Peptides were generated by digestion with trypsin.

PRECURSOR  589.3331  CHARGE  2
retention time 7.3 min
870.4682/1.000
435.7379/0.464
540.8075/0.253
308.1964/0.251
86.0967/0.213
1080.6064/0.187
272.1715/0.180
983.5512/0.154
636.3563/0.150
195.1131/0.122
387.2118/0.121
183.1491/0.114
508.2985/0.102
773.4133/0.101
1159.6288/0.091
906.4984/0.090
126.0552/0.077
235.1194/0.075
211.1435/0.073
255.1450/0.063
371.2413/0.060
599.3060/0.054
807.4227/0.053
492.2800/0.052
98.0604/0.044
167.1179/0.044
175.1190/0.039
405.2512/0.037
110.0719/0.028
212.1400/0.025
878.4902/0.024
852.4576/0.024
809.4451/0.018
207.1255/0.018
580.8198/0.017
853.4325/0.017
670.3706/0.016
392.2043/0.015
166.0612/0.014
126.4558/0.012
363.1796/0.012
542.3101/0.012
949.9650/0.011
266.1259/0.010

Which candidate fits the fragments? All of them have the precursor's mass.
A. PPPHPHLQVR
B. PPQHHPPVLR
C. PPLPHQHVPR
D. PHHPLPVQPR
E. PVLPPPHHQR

PPLPHQHVPR, listed as C. How many b and y ions does each candidate match? 6 for A, 6 for B, 20 for C, 6 for D and 3 for E.

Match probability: 99%
Ion assignments: y1 = 175.1190, y2 = 272.1715, y3 = 371.2413, y4 = 508.2985, y5 = 636.3563, y6 = 773.4133, y6++ = 387.2118, y7 = 870.4682, y7++ = 435.7379, y8 = 983.5512, y8++ = 492.2800, y9 = 1080.6064, y9++ = 540.8075, b2 = 195.1131, b3 = 308.1964, b4 = 405.2512, b5 = 542.3101, b6 = 670.3706, b7 = 807.4227, b8 = 906.4984, y2-NH3 = 255.1450, y7-NH3 = 853.4325, a2 = 167.1179, parent-NH3++ = 580.8198, int. PL-CO = 183.1491, int. PH-CO = 207.1255, int. PL = 211.1435, int. PH = 235.1194, int. HQ = 266.1259, int. PHQ = 363.1796, int. PHQHV = 599.3060, imm L/I = 86.0967, imm H = 110.0719